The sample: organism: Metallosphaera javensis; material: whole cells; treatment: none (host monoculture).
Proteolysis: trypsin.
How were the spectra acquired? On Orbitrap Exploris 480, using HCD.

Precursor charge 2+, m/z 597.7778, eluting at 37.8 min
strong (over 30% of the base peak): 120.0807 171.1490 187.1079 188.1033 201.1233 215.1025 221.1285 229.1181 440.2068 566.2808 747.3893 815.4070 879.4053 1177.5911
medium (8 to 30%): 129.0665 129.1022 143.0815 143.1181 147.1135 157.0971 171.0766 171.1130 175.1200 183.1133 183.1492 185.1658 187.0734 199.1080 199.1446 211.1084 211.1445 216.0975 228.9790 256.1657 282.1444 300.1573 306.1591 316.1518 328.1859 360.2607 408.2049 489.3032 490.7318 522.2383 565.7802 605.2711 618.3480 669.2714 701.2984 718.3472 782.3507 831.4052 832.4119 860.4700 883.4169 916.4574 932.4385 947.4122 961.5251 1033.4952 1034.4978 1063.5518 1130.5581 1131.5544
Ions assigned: 187.1079 is a2+, 815.4070 is y7-CH4SO+, 215.1025 is b2+, 879.4053 is y7+, 440.2068 is y7++, 175.1200 is y1+, 306.1591 is y2+, 782.3507 is y6+, 565.7802 is precursor-CH4SO++, 669.2714 is y5+, 916.4574 is y8-CH4SO+, 408.2049 is y7-CH4SO++, 522.2383 is y4+, 490.7318 is y8++, 605.2711 is y5-CH4SO+, 316.1518 is b3+
Best hit: DVTPLM[+15.9949]ESMR, probability 98%
Mods: oxidation on M6
Chemical formula: C48H83N13O18S2
Precursor mass error: -0.8 ppm
Explained intensity: 31%
Bond coverage: 7 of 9
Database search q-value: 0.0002
Observed mass: 1193.541 Da